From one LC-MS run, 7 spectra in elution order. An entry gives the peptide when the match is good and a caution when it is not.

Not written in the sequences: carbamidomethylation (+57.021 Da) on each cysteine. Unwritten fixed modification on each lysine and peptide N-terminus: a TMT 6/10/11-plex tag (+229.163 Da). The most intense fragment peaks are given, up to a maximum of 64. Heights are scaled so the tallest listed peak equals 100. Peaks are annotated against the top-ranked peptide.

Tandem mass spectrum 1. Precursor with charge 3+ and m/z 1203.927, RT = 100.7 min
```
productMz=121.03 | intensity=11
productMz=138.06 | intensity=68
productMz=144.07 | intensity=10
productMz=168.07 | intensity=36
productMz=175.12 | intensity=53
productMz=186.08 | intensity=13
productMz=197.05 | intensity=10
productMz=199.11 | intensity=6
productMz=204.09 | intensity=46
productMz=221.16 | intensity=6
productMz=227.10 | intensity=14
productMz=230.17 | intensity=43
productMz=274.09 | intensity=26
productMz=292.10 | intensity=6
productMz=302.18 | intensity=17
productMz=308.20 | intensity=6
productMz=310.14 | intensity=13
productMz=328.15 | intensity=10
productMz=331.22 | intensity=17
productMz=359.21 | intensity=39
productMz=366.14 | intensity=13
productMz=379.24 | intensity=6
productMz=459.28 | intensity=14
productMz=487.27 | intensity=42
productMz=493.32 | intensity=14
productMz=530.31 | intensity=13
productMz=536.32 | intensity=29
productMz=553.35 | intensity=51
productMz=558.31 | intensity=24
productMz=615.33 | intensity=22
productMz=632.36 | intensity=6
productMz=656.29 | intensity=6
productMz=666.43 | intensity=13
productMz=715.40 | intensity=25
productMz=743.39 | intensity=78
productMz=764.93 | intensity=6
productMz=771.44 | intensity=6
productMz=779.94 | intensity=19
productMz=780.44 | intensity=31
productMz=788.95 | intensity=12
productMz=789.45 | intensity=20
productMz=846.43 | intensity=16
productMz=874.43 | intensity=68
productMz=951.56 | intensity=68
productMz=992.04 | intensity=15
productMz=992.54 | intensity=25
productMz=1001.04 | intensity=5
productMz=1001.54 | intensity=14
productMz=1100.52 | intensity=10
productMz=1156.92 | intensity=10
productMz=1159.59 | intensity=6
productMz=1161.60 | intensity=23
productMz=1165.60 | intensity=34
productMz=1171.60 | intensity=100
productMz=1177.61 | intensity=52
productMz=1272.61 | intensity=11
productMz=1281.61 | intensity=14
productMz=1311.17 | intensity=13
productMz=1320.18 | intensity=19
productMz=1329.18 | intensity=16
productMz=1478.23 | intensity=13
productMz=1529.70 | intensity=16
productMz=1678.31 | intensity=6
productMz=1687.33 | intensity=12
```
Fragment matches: y1 at 175.12 | internal PT at 199.11 | internal PE at 227.10 | whole tag at 230.17 | internal LPP at 308.20 | internal PET-H2O at 310.14 | internal PET at 328.15 | a1 at 331.22 | b1 at 359.21 | internal PPLA at 379.24 | a2 at 459.28 | b2 at 487.27 | a3 at 530.31 | y5-NH3 at 536.32 | y5 at 553.35 | b3 at 558.31 | b4 at 615.33 | y6 at 666.43 | a5 at 715.40 | b5 at 743.39 | y15-H3PO4++ at 779.94 | y15-H3PO4++ isotope at 780.44 | a6 at 846.43 | b6 at 874.43 | y9 at 951.56 | y19-H3PO4++ at 992.04 | y19-H3PO4++ isotope at 992.54 | b8 at 1100.52 | b10 at 1272.61 | b13 at 1529.70
ID: EQAGQMPETAAGEPTPEPPRTSS[Phospho]PTSLPPLAR (prob. 0.70); EQAGQMPETAAGEPTPEPPRTS[Phospho]SPTSLPPLAR (prob. 0.10); EQAGQMPETAAGEPTPEPPRT[Phospho]SSPTSLPPLAR (prob. 0.05)

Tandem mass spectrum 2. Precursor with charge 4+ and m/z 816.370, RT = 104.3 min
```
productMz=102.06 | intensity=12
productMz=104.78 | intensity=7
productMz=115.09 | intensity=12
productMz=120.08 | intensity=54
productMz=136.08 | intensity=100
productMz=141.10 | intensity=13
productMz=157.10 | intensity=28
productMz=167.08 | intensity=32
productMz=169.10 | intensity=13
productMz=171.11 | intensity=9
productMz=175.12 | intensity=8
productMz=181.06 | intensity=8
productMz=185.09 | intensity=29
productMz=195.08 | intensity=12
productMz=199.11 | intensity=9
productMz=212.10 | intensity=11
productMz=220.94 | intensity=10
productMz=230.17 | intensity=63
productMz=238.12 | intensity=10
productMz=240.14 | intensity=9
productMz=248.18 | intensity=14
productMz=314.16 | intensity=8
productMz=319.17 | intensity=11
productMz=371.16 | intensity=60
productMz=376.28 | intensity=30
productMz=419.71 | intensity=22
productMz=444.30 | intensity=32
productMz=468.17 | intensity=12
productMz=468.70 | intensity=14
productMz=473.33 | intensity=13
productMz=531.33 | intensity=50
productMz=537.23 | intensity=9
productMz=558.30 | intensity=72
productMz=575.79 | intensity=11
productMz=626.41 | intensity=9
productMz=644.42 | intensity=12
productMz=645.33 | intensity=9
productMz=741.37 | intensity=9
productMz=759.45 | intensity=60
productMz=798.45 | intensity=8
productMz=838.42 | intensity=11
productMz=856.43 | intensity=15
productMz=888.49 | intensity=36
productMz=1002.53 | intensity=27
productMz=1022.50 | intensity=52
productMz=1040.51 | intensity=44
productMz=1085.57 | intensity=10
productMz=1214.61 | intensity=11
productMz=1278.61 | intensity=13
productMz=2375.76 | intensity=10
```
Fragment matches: imm. E at 102.06 | imm. F at 120.08 | imm. Y at 136.08 | internal PA-CO at 141.10 | internal PS-CO at 157.10 | internal PS-H2O at 167.08 | internal PA at 169.10 | internal PT-CO at 171.11 | y1 at 175.12 | internal PS at 185.09 | internal PT at 199.11 | internal PN at 212.10 | whole tag at 230.17 | internal PAA at 240.14 | y7-H3PO4++ at 314.16 | y3 at 319.17 | internal PTGD at 371.16 | y9-H3PO4++ at 419.71 | b2 at 444.30 | y9++ at 468.70 | b3 at 531.33 | y6 at 558.30 | b4-H2O at 626.41 | b4 at 644.42 | y8-H3PO4 at 741.37 | b5 at 759.45 | y9-H3PO4 at 838.42 | b6 at 888.49 | b7 at 1002.53 | y11-H3PO4 at 1022.50 | b8-CH4SO at 1085.57 | b9-CH4SO at 1214.61 | b9 at 1278.61
ID: TISIDENM[Oxidation]EPSPTGDFYPSPNS[Phospho]PAAGSR (prob. 0.80); TISIDENM[Oxidation]EPS[Phospho]PTGDFYPSPNSPAAGSR (prob. 0.10)

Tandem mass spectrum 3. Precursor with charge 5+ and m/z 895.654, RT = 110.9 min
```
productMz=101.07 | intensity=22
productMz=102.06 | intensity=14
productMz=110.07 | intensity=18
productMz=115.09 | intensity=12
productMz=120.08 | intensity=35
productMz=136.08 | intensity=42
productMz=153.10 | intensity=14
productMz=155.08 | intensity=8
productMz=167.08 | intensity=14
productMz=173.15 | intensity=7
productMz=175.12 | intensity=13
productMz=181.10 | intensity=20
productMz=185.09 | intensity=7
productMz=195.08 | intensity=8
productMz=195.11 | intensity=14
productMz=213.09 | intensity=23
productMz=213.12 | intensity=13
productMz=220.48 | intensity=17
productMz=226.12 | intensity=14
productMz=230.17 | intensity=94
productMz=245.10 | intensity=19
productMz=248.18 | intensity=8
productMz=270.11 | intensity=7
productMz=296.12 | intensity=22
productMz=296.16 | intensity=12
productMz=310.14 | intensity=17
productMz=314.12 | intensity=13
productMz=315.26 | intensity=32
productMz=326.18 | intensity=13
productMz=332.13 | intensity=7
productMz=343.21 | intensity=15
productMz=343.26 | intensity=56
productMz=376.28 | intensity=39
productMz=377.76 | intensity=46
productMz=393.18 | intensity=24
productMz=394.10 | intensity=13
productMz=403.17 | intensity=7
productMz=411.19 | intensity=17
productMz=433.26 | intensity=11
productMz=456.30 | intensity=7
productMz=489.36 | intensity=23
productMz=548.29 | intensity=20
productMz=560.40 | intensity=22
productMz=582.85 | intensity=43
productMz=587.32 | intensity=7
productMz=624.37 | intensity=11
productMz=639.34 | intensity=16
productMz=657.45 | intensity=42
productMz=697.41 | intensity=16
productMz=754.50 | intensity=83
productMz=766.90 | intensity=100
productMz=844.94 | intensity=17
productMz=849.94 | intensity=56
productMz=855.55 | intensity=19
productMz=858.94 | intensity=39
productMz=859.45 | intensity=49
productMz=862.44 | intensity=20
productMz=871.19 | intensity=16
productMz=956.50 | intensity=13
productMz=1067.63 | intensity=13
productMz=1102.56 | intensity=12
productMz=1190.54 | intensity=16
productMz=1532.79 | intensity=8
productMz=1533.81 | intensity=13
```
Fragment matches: imm. Q at 101.07 | imm. E at 102.06 | internal PS-H2O at 167.08 | internal PS at 185.09 | internal PP at 195.11 | internal DP at 213.09 | internal PQ at 226.12 | whole tag at 230.17 | internal PM[Oxidation] at 245.10 | internal GDP at 270.11 | internal PPT at 296.16 | internal PPD at 310.14 | internal PM[Oxidation]S-H2O at 314.12 | a1 at 315.26 | internal PM[Oxidation]S at 332.13 | b1 at 343.26 | y1 at 376.28 | y5++ at 377.76 | internal PDT[Phospho] at 394.10 | internal PM[Oxidation]SA at 403.17 | internal PSPE at 411.19 | y2 at 489.36 | y3 at 560.40 | y9++ at 582.85 | internal PPPPPT at 587.32 | y10-H3PO4++ at 624.37 | y4 at 657.45 | b4 at 697.41 | y5 at 754.50 | b12++ at 766.90 | b14-H2O++ at 849.94 | y6 at 855.55 | b14++ at 858.94 | b14++ isotope at 859.45 | y8 at 1067.63 | b12 at 1532.79
ID: IPQEPRPSPEGDPSPPPPPTPM[Oxidation]SALVPDT[Phospho]PPDTPPALK (prob. 0.35); IPQEPRPSPEGDPS[Phospho]PPPPPTPM[Oxidation]SALVPDTPPDTPPALK (prob. 0.25); IPQEPRPSPEGDPSPPPPPT[Phospho]PM[Oxidation]SALVPDTPPDTPPALK (prob. 0.20); IPQEPRPSPEGDPSPPPPPTPM[Oxidation]S[Phospho]ALVPDTPPDTPPALK (prob. 0.05)

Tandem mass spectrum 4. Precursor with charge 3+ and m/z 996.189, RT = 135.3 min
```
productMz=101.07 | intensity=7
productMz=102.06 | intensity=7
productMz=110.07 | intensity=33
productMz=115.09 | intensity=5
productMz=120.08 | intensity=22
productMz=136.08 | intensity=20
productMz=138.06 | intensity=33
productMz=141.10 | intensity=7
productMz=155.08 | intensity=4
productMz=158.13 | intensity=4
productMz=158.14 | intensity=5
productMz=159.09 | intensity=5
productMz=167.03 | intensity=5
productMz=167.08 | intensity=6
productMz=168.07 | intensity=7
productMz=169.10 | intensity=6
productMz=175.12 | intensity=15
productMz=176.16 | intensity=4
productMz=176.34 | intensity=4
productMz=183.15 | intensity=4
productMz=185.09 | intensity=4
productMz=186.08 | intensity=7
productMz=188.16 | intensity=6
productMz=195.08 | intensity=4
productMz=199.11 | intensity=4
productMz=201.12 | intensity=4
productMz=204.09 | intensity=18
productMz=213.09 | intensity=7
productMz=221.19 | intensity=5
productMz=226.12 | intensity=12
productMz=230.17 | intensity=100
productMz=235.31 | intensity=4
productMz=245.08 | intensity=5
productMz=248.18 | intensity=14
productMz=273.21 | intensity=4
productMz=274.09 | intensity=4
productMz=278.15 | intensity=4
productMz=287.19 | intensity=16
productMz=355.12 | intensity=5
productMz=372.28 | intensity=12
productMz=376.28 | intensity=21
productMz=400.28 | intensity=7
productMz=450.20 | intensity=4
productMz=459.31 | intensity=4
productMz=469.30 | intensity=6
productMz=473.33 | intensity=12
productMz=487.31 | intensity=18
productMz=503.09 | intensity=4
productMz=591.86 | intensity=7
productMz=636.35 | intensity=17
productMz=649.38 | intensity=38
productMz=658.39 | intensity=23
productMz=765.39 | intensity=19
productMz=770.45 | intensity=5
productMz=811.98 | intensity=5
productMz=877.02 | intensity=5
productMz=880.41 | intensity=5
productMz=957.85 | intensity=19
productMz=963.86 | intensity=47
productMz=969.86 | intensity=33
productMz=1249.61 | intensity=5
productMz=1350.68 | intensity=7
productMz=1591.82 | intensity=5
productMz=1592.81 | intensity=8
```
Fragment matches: imm. Q at 101.07 | imm. E at 102.06 | imm. F at 120.08 | y1 at 175.12 | whole tag at 230.17 | b1 at 287.19 | a2 at 372.28 | b2 at 400.28 | b3-H3PO4 at 469.30 | b7-H3PO4++ at 591.86 | y5 at 636.35 | b8-H3PO4++ at 649.38 | y6 at 765.39 | b12-H3PO4++ at 877.02 | y7 at 880.41 | y10 at 1249.61 | y11 at 1350.68 | y13 at 1591.82 | y13 isotope at 1592.81
ID: GLS[Phospho]VEKQDLQTLQQDEFLNSR (prob. 0.80); GLSVEKQDLQT[Phospho]LQQDEFLNSR (prob. 0.20)

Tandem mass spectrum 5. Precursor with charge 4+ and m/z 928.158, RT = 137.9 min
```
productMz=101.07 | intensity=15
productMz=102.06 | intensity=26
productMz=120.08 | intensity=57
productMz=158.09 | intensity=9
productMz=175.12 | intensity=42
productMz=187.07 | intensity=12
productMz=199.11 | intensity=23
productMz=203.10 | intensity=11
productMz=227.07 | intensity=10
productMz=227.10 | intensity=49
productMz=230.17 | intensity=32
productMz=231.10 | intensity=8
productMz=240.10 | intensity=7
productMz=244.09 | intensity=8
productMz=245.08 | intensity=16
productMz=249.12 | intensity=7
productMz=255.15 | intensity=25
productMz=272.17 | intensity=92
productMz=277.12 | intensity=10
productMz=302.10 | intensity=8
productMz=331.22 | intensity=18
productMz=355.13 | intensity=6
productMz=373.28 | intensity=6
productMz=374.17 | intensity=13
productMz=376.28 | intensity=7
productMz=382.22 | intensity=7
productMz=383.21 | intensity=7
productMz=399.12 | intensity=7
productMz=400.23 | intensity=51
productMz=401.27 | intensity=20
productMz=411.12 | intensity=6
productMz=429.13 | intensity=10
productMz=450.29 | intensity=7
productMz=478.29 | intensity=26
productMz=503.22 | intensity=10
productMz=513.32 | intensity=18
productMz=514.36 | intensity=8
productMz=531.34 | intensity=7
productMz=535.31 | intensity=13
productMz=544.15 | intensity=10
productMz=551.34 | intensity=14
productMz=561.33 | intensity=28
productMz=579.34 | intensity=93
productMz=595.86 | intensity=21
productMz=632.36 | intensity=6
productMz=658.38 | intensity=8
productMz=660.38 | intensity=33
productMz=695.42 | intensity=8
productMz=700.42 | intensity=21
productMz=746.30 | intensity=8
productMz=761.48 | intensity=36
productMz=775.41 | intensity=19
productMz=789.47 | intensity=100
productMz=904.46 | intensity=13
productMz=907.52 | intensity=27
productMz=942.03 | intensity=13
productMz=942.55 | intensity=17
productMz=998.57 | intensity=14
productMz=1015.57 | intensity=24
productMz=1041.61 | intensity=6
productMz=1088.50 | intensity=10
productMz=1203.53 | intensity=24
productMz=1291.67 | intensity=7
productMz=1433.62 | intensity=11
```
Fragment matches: imm. Q at 101.07 | imm. E at 102.06 | imm. F at 120.08 | y1-NH3 at 158.09 | y1 at 175.12 | internal GE at 187.07 | internal TP at 199.11 | internal TE-CO at 203.10 | internal DE-H2O at 227.07 | internal PE at 227.10 | whole tag at 230.17 | internal TE at 231.10 | internal QD at 244.09 | internal DE at 245.08 | internal FT at 249.12 | y2-NH3 at 255.15 | y2 at 272.17 | internal EF at 277.12 | internal DGE at 302.10 | b1 at 331.22 | internal PEF at 374.17 | y3-H2O at 382.22 | y3-NH3 at 383.21 | y3 at 400.23 | a2 at 450.29 | b2 at 478.29 | internal PEFE at 503.22 | y4 at 513.32 | a3 at 551.34 | b3-H2O at 561.33 | b3 at 579.34 | b4-H2O at 658.38 | y5 at 660.38 | internal PEFEQD at 746.30 | a5 at 761.48 | y6 at 775.41 | b5 at 789.47 | y7 at 904.46 | b7 at 1015.57 | y9-H3PO4 at 1088.50 | y10-H3PO4 at 1203.53 | b9 at 1291.67 | y12-H3PO4 at 1433.62
ID: TFTPLPEFEQDEDDGEVTEDS[Phospho]DEDFIQPR (prob. 0.98)
Calculated monoisotopic mass: 3708.5719 Da; Explained intensity: 81%

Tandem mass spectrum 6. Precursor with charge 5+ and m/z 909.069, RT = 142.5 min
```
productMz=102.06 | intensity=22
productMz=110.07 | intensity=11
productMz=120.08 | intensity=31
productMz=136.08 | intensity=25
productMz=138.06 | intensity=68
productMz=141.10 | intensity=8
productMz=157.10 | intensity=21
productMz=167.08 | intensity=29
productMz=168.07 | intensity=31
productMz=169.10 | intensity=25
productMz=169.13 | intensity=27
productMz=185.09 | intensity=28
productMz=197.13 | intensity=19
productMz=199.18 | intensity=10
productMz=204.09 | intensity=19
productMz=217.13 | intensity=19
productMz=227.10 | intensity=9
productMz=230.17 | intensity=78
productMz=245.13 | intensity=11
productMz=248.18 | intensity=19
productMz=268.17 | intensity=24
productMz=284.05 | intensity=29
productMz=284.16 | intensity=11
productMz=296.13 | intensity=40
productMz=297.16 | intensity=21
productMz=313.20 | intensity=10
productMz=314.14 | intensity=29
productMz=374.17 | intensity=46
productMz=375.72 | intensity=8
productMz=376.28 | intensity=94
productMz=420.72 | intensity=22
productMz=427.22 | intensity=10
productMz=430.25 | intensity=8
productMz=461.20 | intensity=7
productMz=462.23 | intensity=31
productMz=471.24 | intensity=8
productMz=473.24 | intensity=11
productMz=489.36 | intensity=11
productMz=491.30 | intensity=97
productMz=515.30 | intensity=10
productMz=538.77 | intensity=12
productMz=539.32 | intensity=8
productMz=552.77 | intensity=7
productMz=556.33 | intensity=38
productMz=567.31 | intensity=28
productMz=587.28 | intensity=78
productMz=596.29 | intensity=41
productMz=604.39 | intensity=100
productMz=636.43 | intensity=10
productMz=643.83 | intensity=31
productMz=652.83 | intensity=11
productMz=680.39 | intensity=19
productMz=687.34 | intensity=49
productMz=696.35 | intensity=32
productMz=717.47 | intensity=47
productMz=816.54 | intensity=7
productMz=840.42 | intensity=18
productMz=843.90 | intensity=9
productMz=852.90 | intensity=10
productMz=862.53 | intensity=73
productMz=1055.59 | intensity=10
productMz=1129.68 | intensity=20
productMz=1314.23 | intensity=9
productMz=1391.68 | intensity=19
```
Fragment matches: imm. E at 102.06 | imm. H at 110.07 | imm. F at 120.08 | imm. Y at 136.08 | internal SP-CO at 157.10 | internal SP-H2O at 167.08 | internal PV-CO at 169.13 | internal SP at 185.09 | internal PV at 197.13 | internal PF-CO at 217.13 | internal PE at 227.10 | whole tag at 230.17 | internal PF at 245.13 | internal PVA at 268.17 | b3++ at 284.16 | internal PSE-H2O at 296.13 | internal PSE at 314.14 | internal PFE at 374.17 | y1 at 376.28 | b5++ at 420.72 | internal PSEL at 427.22 | b2 at 430.25 | b6-H2O++ at 462.23 | b6++ at 471.24 | internal PFEV at 473.24 | y2 at 491.30 | a3 at 539.32 | b7++ at 552.77 | b3 at 567.31 | b8-H2O++ at 587.28 | b8++ at 596.29 | y3 at 604.39 | b9-H2O++ at 643.83 | b9++ at 652.83 | b4 at 680.39 | b10-H2O++ at 687.34 | b10++ at 696.35 | y4 at 717.47 | y5 at 816.54 | b5 at 840.42 | b13-H2O++ at 843.90 | b13++ at 852.90 | b10 at 1391.68
ID: AEHICTYSLSPSELPVASVEKDSPES[Phospho]PFEVIIDK (prob. 0.30); AEHICTYSLSPSELPVASVEKDS[Phospho]PESPFEVIIDK (prob. 0.25); AEHICTYSLSPS[Phospho]ELPVASVEKDSPESPFEVIIDK (prob. 0.15); AEHICTYSLSPSELPVAS[Phospho]VEKDSPESPFEVIIDK (prob. 0.10)

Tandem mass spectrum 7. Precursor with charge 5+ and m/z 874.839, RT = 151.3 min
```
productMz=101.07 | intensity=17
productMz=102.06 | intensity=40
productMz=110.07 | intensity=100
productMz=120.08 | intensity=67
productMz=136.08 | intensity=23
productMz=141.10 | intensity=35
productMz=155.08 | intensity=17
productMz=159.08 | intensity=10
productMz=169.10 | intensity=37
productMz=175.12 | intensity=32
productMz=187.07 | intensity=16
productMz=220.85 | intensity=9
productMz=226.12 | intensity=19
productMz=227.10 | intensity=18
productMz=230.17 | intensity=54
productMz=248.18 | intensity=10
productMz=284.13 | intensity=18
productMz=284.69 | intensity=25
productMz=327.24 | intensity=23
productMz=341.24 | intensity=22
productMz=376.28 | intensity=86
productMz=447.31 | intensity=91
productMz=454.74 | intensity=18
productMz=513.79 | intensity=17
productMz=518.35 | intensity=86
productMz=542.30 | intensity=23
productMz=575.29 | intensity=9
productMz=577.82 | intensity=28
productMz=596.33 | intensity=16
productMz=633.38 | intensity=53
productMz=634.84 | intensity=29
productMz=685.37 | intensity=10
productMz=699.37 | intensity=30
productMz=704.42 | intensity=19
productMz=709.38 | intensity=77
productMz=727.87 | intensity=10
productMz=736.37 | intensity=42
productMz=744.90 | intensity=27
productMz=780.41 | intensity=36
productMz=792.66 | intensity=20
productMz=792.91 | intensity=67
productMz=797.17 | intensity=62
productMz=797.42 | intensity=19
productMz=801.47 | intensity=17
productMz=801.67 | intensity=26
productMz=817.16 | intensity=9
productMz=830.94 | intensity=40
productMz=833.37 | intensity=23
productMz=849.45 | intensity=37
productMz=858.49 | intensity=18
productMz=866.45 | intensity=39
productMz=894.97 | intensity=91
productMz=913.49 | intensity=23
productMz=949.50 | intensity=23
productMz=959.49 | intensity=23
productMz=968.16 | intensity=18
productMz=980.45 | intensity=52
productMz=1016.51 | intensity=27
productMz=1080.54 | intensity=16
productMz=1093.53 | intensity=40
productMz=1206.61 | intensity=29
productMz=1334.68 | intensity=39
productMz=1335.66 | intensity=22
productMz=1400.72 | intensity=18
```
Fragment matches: imm. Q at 101.07 | imm. E at 102.06 | imm. H at 110.07 | imm. F at 120.08 | internal AP-CO at 141.10 | internal GP at 155.08 | internal AD-CO at 159.08 | internal AP at 169.10 | internal AD at 187.07 | internal GPA at 226.12 | whole tag at 230.17 | internal PAD at 284.13 | y1 at 376.28 | y2 at 447.31 | y3 at 518.35 | b3 at 575.29 | y4 at 633.38 | y5 at 704.42 | b10++ at 736.37 | b11++ at 792.91 | y6 at 801.47 | b5 at 833.37 | b12++ at 849.45 | y7 at 858.49 | b13++ at 913.49 | b6 at 980.45 | b7 at 1093.53 | b8 at 1206.61 | b9 at 1334.68
ID: TEDEEFLIQHLLQAPS[Phospho]PPRTSGADGLVGEDGPADAAK (prob. 0.75); TEDEEFLIQHLLQAPSPPRTS[Phospho]GADGLVGEDGPADAAK (prob. 0.15); TEDEEFLIQHLLQAPSPPRT[Phospho]SGADGLVGEDGPADAAK (prob. 0.10)

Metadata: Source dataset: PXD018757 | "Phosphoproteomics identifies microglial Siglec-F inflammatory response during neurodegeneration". Source species: Mus musculus. Experimental condition: method: TMT labelled, phosphopeptide enrichment, LC-MS/MS. Proteins were cut into peptides with trypsin. The technique used to fragment the peptides was HCD.